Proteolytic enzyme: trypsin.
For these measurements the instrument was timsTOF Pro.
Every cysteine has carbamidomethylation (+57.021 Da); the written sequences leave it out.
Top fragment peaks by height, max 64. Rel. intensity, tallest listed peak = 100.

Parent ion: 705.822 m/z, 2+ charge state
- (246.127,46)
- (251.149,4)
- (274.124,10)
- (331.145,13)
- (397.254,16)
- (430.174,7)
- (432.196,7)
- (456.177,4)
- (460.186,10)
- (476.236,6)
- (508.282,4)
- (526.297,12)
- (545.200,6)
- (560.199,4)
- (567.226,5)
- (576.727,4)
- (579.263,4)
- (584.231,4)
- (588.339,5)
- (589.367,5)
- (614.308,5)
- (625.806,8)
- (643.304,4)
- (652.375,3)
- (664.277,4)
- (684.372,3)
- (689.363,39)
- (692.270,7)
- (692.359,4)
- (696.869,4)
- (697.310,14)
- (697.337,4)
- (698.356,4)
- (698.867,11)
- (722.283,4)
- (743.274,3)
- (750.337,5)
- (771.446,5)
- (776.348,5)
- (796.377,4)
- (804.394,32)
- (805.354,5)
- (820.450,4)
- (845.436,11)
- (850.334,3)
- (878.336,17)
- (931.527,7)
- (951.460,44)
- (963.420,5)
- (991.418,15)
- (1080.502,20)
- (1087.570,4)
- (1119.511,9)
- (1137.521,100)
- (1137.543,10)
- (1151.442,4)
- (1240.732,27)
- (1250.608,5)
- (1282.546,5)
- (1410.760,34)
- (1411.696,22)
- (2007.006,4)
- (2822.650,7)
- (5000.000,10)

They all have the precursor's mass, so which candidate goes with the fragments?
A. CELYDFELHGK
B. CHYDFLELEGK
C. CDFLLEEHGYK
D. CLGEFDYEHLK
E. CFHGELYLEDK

CLGEFDYEHLK, listed as D.

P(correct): 99%
Interpreted peaks: y3 +HLK = 397.254 | y4 +E = 526.297 | y5 +Y = 689.363 | y6 +D = 804.394 | y7 +F = 951.460 | y7(2+) = 476.236 | y8 +E = 1080.502 | y9 +G = 1137.521 | y10 +L = 1250.608 | y10(2+) = 625.806 | b2 +CL = 274.124 | b3 +G = 331.145 | b4 +E = 460.186 | b6 +FD = 722.283 | b9 +YEH = 1151.442 | y4-18 = 508.282 | y9-18 = 1119.511 | b9-18(2+) = 567.226 | a2 = 246.127 | p-17(2+) = 697.310 | internal-HL = 251.149 | internal-YEH = 430.174 | internal-DYEH = 545.200